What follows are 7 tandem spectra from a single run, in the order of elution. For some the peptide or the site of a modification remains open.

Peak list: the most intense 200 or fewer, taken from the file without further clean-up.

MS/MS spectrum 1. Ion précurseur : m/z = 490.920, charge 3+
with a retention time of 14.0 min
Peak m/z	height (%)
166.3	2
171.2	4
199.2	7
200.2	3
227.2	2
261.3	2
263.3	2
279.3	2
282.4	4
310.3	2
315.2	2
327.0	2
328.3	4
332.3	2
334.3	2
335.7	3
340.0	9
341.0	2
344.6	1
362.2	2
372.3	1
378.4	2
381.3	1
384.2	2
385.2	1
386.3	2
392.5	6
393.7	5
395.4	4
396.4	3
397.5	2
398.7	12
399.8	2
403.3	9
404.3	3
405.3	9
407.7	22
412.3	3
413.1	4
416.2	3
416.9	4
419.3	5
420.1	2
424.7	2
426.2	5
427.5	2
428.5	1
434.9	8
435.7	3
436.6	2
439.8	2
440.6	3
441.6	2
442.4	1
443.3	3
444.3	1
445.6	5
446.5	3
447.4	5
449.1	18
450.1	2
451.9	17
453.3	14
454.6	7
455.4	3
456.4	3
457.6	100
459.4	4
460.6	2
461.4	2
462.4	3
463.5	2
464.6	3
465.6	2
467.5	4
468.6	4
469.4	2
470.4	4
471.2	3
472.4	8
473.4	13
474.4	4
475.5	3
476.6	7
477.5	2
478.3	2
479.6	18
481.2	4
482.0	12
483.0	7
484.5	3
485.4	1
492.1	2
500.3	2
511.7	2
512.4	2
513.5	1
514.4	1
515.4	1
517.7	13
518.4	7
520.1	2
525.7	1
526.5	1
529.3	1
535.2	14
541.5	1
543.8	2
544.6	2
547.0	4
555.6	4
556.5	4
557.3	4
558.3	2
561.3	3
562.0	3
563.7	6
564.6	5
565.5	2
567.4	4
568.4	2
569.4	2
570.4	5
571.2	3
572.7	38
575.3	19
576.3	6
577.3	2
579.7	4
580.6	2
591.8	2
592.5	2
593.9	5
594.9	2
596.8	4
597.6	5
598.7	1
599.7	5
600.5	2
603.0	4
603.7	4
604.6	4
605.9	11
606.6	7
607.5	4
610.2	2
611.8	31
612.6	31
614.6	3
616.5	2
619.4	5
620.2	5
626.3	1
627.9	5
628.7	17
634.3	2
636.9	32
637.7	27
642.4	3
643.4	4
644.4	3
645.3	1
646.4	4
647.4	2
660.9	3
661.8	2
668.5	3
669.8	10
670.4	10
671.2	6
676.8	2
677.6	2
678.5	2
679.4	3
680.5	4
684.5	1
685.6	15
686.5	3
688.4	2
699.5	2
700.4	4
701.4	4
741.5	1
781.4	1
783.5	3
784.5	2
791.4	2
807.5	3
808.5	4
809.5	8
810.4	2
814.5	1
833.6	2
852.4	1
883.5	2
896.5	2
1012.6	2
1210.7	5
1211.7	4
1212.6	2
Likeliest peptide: TPEGERLIGDAAKN (confidence 0.99)
Chemical formula: C61H103N19O23
Calculated mass: 1469.7474 Da
Intensity explained: 32%
Protein: Endoplasmic reticulum chaperone BiP (HSPA5, P11021)
Termini: one end was not made by the enzyme
Peak identities: 199.2: b2, 261.3: y2, 328.3: b3, 403.3: y4, 404.3: y4 iso1, 449.1: b8++, 457.6: y13+++, 479.6: y9++, 518.4: y5, 535.2: b10++ or y10-H2O++, 572.7: y11++, 575.3: y6, 576.3: y6 iso1, 605.9: b12++, 636.9: y12++, 669.8: b13++, 670.4: b6, 685.6: y13++, 1210.7: b12, 1211.7: b12 iso1

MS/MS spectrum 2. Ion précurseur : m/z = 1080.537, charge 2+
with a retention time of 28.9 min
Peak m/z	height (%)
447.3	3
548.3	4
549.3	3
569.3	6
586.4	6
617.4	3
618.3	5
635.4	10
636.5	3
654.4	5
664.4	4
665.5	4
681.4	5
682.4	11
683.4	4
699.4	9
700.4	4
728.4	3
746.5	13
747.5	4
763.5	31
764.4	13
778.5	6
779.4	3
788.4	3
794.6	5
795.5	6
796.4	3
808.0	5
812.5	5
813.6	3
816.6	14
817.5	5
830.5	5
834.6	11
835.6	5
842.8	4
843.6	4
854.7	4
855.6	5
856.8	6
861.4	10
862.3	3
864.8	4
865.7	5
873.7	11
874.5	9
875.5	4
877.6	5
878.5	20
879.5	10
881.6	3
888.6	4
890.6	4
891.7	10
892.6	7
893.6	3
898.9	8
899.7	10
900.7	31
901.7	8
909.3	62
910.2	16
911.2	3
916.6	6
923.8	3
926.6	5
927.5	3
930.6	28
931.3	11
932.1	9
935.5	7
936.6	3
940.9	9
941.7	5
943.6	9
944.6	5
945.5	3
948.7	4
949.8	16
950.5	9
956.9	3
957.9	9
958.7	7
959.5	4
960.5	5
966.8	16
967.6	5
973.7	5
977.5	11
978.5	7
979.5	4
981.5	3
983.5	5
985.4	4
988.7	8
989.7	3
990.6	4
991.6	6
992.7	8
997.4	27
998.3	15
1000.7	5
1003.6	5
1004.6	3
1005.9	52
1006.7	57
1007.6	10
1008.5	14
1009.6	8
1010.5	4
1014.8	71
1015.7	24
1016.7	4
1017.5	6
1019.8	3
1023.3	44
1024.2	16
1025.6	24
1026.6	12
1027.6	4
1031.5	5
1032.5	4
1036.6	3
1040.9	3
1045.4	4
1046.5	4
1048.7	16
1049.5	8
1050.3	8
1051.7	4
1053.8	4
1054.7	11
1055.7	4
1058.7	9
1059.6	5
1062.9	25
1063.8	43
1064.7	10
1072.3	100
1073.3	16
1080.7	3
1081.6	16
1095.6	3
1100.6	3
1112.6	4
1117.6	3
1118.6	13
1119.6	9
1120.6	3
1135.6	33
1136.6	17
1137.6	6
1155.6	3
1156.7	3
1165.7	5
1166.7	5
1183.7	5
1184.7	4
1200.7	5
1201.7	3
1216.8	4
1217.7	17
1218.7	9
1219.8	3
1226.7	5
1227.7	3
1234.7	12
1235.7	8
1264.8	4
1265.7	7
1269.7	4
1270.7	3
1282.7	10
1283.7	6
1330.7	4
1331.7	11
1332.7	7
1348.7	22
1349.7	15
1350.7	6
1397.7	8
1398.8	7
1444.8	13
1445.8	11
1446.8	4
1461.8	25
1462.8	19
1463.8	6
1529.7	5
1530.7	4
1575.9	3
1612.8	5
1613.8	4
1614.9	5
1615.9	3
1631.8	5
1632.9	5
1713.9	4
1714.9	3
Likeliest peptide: DIDANGILNVSAVDKSTGKEN (confidence 0.99)
Chemical formula: C89H150N26O36
Calculated mass: 2159.0706 Da
Intensity explained: 44%
Protein: Heat shock cognate 71 kDa protein (HSPA8, P11142)
Termini: one end was not made by the enzyme
Peak identities: 447.3: y4, 548.3: y5, 569.3: b6-NH3, 586.4: b6, 635.4: y6, 636.5: y6 iso1, 681.4: b7-H2O, 682.4: b7-NH3, 683.4: b7-NH3 iso1, 699.4: b7, 700.4: b7 iso1, 746.5: y7-NH3, 747.5: y7-NH3 iso1, 763.5: y7, 764.4: y7 iso1, 795.5: b8-NH3, 796.4: b8-NH3 iso1, 812.5: b8, 816.6: y16++, 861.4: y8-NH3, 862.3: y8-NH3 iso1, 873.7: y17++, 878.5: y8, 879.5: y8 iso1, 909.3: y18++, 960.5: y9-NH3, 966.8: y19++, 977.5: y9, 978.5: y9 iso1, 1008.5: b10-NH3, 1009.6: b10-NH3 iso1, 1014.8: b20++, 1023.3: y20++, 1025.6: b10, 1026.6: b10 iso1, 1031.5: y10-NH3, 1032.5: y10-NH3 iso1, 1048.7: y10, 1049.5: y10 iso1, 1095.6: b11-NH3, 1112.6: b11, 1117.6: y11-H2O, 1118.6: y11-NH3, 1119.6: y11-NH3 iso1, 1135.6: y11, 1136.6: y11 iso1, 1165.7: b12-H2O, 1183.7: b12, 1184.7: b12 iso1, 1234.7: y12, 1235.7: y12 iso1, 1264.8: b13-H2O, 1265.7: b13-NH3, 1282.7: b13, 1283.7: b13 iso1, 1330.7: y13-H2O, 1331.7: y13-NH3, 1332.7: y13-NH3 iso1, 1348.7: y13, 1349.7: y13 iso1, 1397.7: b14, 1398.8: b14 iso1, 1444.8: y14-NH3, 1445.8: y14-NH3 iso1, 1461.8: y14, 1462.8: y14 iso1, 1612.8: b16, 1614.9: y16-NH3, 1615.9: y16-NH3 iso1, 1631.8: y16, 1632.9: y16 iso1, 1713.9: b17, 1714.9: b17 iso1

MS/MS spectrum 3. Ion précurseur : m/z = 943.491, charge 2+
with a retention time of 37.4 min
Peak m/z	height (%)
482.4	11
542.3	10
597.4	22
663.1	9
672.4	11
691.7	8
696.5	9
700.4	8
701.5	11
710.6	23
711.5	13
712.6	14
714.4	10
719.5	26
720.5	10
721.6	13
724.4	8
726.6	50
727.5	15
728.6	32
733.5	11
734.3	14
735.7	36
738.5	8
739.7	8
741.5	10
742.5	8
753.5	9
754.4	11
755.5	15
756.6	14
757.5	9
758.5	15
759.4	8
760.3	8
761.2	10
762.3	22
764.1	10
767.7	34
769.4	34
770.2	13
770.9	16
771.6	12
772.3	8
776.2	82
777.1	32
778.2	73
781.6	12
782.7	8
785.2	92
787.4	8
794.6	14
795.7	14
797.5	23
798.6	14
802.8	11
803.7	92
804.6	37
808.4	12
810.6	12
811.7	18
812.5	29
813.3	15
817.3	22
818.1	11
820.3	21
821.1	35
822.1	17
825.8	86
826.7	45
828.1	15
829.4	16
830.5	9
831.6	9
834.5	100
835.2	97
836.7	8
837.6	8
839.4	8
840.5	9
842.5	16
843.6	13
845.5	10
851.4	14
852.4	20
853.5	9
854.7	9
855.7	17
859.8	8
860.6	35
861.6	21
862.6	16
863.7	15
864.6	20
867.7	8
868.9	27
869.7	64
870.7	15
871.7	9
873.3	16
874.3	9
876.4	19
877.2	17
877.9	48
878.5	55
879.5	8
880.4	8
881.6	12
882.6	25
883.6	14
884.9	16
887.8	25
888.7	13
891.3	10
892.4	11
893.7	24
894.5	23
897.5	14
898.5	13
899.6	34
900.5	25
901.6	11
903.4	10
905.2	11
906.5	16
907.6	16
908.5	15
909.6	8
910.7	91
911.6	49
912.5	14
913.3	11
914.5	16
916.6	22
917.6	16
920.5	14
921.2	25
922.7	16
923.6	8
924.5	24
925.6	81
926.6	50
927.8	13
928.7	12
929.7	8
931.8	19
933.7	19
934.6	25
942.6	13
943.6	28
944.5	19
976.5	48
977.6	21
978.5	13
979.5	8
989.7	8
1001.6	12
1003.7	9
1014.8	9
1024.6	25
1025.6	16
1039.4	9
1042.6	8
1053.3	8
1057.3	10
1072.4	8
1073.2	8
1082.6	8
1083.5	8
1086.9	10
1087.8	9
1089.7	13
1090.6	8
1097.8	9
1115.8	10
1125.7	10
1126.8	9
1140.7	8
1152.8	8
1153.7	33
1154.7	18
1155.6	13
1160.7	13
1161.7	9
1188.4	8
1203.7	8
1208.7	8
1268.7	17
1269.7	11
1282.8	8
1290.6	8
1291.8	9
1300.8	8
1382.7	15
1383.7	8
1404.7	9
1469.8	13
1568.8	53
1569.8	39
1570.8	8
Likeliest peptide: RLIVDEAINEDNSVVSL (confidence 0.99)
Chemical formula: C80H136N22O30
Calculated mass: 1884.9793 Da
Intensity explained: 21%
Protein: Transitional endoplasmic reticulum ATPase (VCP, P55072)
Termini: one end was not made by the enzyme
Peak identities: 482.4: b4, 597.4: b5, 726.6: b6, 727.5: b6 iso1, 733.5: y7, 735.7: b13++, 785.2: b14++, 797.5: b7, 798.6: b7 iso1, 910.7: b8, 911.6: b8 iso1, 934.6: precursor-H2O++, 976.5: y9, 977.6: y9 iso1, 1024.6: b9, 1025.6: b9 iso1, 1089.7: y10, 1090.6: y10 iso1, 1153.7: b10, 1154.7: b10 iso1, 1160.7: y11, 1161.7: y11 iso1, 1268.7: b11, 1269.7: b11 iso1, 1382.7: b12, 1383.7: b12 iso1, 1404.7: y13, 1469.8: b13, 1568.8: b14, 1569.8: b14 iso1

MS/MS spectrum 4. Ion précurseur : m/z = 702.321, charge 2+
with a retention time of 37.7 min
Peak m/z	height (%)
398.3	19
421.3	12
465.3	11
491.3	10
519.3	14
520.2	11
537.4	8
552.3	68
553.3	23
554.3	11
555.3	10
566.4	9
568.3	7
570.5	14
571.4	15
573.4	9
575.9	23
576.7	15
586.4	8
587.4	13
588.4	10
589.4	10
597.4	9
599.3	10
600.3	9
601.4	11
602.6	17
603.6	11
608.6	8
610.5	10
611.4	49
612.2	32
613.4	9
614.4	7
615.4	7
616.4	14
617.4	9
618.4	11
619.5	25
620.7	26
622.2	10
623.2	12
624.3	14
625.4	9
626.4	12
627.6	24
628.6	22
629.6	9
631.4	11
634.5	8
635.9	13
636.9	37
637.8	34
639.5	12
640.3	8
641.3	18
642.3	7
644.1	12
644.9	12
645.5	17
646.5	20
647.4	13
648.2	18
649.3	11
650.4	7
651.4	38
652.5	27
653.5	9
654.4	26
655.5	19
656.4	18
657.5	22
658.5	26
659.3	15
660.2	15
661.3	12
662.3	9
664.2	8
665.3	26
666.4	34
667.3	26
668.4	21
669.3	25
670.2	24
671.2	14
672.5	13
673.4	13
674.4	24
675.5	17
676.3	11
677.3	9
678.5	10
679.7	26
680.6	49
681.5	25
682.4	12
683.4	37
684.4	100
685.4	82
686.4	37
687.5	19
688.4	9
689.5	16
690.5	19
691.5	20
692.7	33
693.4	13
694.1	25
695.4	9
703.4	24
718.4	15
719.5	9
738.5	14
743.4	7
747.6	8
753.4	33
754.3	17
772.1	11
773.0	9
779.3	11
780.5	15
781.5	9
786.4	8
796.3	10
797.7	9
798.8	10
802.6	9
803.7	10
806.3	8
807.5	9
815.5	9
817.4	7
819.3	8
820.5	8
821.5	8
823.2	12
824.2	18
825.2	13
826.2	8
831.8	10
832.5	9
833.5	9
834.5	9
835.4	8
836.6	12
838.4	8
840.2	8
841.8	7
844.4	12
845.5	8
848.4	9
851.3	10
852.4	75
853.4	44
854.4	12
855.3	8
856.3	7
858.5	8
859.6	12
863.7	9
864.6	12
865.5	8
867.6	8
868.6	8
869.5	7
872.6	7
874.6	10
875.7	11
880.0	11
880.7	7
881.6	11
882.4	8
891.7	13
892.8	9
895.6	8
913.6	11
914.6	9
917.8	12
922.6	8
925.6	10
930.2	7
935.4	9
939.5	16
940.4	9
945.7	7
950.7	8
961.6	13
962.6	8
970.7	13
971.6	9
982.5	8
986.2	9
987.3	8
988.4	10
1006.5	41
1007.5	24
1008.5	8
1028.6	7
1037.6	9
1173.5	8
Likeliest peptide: SFYPEEVSSM[+15.9949]VL (confidence 0.65)
Peak identities: 398.3: b3, 465.3: y4, 552.3: y5, 553.3: y5 iso1, 624.3: b5, 651.4: y6, 693.4: precursor-H2O++, 753.4: b6, 754.3: b6 iso1, 852.4: b7, 853.4: b7 iso1, 939.5: b8, 940.4: b8 iso1, 1006.5: y9, 1007.5: y9 iso1, 1173.5: b10

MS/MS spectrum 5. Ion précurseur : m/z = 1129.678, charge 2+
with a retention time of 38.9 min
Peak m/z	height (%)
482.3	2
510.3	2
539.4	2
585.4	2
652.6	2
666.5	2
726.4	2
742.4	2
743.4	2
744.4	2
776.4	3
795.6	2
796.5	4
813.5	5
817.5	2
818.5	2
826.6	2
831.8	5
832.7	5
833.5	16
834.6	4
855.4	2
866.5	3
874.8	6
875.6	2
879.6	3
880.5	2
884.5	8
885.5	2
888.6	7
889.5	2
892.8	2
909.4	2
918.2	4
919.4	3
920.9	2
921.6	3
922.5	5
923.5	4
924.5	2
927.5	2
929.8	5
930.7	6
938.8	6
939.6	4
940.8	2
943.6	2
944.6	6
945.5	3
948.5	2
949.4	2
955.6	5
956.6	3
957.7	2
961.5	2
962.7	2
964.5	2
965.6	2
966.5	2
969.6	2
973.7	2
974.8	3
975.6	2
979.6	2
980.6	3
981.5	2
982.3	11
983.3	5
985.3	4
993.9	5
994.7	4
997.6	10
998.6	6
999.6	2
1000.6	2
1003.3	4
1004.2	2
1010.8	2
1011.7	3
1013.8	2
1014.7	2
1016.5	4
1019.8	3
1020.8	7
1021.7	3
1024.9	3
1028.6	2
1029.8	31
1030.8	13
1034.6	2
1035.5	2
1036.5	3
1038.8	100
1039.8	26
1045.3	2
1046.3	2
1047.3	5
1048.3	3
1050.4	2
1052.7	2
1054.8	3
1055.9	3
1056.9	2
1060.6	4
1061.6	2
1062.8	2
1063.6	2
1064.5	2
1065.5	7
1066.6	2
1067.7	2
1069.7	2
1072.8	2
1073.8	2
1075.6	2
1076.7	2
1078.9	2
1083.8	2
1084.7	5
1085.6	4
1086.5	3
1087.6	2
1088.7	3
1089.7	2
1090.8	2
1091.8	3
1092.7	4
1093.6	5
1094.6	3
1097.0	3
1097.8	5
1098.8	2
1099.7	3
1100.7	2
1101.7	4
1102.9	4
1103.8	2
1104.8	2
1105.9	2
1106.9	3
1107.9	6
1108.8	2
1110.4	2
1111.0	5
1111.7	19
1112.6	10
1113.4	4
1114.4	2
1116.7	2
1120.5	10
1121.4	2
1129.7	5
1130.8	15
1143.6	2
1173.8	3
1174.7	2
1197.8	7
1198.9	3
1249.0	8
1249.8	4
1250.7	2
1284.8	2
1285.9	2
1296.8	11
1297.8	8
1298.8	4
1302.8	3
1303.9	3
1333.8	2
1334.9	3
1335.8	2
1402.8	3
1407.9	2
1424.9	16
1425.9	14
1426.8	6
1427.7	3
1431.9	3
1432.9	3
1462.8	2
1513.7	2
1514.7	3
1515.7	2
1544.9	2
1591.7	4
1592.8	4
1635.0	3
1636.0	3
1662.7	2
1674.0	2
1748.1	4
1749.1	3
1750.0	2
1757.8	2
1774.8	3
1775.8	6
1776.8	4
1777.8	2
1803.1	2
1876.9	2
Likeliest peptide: KAKKKELEEIVQPIISKLY as its M+1 isotope (confidence 0.99)
Chemical formula: C105H181N25O29
Calculated mass: 2256.3457 Da
Intensity explained: 33%
Protein: Endoplasmic reticulum chaperone BiP (HSPA5, P11021)
Peak identities: 826.6: b7, 833.5: y7, 834.6: y7 iso1, 955.6: b8, 956.6: b8 iso1, 961.5: y8, 982.3: b17++, 1029.8: y17++, 1038.8: b18++, 1060.6: y9, 1061.6: y9 iso1, 1084.7: b9, 1085.6: b9 iso1, 1120.5: precursor-H2O++, 1173.8: y10, 1174.7: y10 iso1, 1197.8: b10, 1198.9: b10 iso1, 1284.8: y11-H2O, 1285.9: y11-H2O iso1, 1296.8: b11, 1297.8: b11 iso1, 1302.8: y11, 1303.9: y11 iso1, 1424.9: b12, 1425.9: b12 iso1, 1431.9: y12, 1635.0: b14, 1636.0: b14 iso1, 1748.1: b15, 1749.1: b15 iso1

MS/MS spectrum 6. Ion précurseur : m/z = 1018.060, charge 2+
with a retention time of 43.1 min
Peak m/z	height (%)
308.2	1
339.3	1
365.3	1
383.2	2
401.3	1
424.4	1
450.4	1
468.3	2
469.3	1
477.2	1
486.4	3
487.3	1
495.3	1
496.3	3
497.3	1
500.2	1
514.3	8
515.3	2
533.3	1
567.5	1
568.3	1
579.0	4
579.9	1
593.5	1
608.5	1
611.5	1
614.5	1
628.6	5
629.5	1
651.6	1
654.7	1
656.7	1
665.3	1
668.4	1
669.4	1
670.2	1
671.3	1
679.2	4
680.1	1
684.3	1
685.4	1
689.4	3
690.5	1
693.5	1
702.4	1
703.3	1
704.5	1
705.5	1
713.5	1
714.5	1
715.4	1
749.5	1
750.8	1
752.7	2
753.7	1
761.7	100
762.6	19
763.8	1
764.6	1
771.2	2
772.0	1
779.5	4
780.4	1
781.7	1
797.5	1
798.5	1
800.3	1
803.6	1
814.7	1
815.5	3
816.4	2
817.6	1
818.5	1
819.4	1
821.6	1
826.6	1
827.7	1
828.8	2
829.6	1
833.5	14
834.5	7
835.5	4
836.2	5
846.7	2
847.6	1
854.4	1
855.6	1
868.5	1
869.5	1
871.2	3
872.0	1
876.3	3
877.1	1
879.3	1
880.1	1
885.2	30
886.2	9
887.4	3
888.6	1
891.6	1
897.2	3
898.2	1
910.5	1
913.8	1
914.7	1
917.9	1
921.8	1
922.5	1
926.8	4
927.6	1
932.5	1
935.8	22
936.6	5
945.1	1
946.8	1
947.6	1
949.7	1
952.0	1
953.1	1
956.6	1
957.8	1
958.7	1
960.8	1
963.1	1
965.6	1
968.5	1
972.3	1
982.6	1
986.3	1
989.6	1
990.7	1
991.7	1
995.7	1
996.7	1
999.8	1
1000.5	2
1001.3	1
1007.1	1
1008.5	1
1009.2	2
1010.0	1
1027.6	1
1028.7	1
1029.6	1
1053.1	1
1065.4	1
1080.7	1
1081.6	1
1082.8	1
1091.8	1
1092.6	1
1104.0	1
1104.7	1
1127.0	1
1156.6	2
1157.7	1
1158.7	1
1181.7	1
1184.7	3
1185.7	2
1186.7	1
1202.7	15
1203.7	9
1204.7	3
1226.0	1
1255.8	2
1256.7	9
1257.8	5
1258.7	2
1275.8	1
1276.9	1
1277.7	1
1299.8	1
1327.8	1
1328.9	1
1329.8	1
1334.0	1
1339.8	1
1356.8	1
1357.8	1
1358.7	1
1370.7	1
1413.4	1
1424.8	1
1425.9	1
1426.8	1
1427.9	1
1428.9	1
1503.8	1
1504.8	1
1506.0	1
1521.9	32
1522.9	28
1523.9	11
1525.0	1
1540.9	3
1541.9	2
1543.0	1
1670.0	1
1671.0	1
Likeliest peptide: ELTGIPPAPR[+14.0157]GVPQIEVTF (confidence 0.85)
Chemical formula: C94H151N23O27
Calculated mass: 2034.1150 Da
Intensity explained: 58%
Protein: Heat shock cognate 71 kDa protein (HSPA8, P11142)
Peak identities: 383.2: b4-H2O, 486.4: a5, 496.3: b5-H2O, 497.3: b5-H2O iso1, 514.3: b5, 515.3: b5 iso1, 761.7: y14++, 771.2: b15++, 779.5: b8, 780.4: b8 iso1, 815.5: y7-H2O, 833.5: y7, 834.5: y7 iso1, 846.7: y16++, 885.2: b17++, 897.2: y17++, 935.8: b18++, 1009.2: precursor-H2O++, 1184.7: b12-H2O, 1202.7: b12, 1203.7: b12 iso1, 1256.7: y11, 1257.8: y11 iso1, 1521.9: y14, 1540.9: b15, 1541.9: b15 iso1

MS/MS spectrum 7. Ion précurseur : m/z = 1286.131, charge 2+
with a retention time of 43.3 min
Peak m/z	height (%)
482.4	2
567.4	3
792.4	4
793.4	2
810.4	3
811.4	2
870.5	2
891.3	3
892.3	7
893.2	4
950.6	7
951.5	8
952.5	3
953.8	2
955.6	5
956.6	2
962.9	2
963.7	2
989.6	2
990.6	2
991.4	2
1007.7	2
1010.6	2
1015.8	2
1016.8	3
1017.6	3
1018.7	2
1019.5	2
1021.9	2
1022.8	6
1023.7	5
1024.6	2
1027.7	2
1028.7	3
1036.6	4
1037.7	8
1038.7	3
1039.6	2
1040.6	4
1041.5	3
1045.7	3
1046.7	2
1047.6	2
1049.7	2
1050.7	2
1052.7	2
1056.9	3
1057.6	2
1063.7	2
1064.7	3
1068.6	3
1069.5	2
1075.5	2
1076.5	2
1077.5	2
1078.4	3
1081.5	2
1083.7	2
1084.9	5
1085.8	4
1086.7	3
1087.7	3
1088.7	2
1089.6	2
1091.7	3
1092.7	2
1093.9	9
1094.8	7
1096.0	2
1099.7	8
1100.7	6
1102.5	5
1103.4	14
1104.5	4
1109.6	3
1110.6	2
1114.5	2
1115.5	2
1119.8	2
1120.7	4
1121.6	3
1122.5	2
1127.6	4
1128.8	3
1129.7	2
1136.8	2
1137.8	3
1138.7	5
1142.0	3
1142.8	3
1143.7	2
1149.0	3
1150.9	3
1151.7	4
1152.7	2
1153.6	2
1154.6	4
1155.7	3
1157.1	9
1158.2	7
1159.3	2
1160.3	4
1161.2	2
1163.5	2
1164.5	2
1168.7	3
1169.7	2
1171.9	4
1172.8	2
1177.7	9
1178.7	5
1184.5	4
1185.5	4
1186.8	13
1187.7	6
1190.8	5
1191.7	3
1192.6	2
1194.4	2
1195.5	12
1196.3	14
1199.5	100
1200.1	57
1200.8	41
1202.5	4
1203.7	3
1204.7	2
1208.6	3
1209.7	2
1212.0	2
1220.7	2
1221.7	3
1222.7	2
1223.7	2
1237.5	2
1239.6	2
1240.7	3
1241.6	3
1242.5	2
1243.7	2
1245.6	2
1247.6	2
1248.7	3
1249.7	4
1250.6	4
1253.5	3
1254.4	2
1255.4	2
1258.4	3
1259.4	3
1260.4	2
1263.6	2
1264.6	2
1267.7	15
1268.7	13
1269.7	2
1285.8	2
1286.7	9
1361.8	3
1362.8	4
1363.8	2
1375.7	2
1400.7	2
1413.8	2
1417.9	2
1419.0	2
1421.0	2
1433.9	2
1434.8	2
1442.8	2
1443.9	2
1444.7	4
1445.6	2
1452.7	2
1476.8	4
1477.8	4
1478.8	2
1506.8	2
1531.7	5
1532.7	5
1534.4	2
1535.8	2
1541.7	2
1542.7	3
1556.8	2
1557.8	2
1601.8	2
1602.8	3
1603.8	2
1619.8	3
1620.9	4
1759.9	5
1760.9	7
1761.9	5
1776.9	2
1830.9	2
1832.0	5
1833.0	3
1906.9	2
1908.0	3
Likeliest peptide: ATPPQEDAPSVDIAN[+0.9840]IRMPSLPSY as its M+1 isotope (confidence 0.75) / ATPPQEDAPSVDIANIRMPSLPSY as its M+2 isotope (confidence 0.15)
A deamidated peptide is hard to tell from a heavier isotope of the unmodified one.
Protein: Transketolase (TKT, P29401)
Peak identities (best match): 792.4: b8-H2O, 810.4: b8, 811.4: b8 iso1, 950.6: y8, 1063.7: y9, 1076.5: b11-NH3, 1103.4: b21++, 1195.5: b23++, 1199.5: y22++, 1208.6: b12, 1209.7: b12 iso1, 1249.7: y11, 1250.6: y11 iso1, 1362.8: y12, 1363.8: y12 iso1, 1602.8: b16-H2O, 1620.9: b16, 1759.9: b17-NH3, 1760.9: y16, 1761.9: y16 iso1, 1832.0: y17, 1833.0: y17 iso1

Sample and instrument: Organism(s): Homo sapiens. The sample: strain: MCF-10A; material: cells, GFP-CELF1 immunoprecipitate gel band; genotype: overexpression of GFP-tagged wild-type CELF1; extract: chymotrypsin digest. The enzyme used for digestion was chymotrypsin. Measured on Orbitrap Fusion Lumos (CID). Expect fragment mass errors of up to 0.5 m/z.